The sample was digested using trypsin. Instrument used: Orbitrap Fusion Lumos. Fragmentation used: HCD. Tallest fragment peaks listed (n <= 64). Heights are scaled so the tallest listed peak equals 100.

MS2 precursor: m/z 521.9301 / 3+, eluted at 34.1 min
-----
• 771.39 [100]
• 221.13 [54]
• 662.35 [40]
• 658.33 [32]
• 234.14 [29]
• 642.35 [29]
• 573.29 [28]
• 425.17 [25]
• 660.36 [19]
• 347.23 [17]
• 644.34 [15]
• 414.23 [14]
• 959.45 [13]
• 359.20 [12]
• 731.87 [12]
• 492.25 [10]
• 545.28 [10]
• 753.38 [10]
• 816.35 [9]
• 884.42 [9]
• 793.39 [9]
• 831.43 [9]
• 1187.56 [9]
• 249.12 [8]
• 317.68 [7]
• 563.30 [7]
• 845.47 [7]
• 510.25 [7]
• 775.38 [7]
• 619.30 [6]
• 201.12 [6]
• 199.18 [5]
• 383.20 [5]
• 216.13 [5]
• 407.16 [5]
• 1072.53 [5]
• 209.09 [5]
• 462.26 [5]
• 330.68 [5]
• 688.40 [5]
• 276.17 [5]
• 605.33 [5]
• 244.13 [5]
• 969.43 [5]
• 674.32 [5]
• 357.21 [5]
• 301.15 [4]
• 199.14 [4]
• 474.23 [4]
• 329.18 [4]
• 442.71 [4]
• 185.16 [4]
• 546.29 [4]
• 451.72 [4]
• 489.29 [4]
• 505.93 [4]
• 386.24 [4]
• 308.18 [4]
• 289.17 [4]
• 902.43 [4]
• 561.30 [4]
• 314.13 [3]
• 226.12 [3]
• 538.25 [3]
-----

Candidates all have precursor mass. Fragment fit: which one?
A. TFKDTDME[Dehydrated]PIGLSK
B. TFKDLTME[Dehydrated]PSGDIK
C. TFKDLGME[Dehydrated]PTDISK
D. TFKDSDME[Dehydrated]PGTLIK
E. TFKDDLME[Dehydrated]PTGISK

Best fit: C

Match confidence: fairly confident, 90%
Peak labels:
int(IS): 201.12
int(E[Dehydrated]P): 209.09
y2-18: 216.13
a2: 221.13
y2: 234.14
int(KD): 244.13
b2: 249.12
int(FK): 276.17
int(PTD): 314.13
y6^2+: 330.68
y3: 347.23
int(KDL): 357.21
int(KDLG): 414.23
int(E[Dehydrated]PTD): 425.17
y8-18^2+: 442.71
y8^2+: 451.72
y4: 462.26
b4-18: 474.23
b4: 492.25
y5: 563.30
b5: 605.33
y6-18: 642.35
b6-18: 644.34
y12^2+: 658.33
y6: 660.36
b6: 662.35
y13^2+: 731.87
y7-18: 753.38
y7: 771.39
b7-18: 775.38
b7: 793.39
y8-18: 884.42
y8: 902.43
y9: 959.45
y10: 1072.53
y11: 1187.56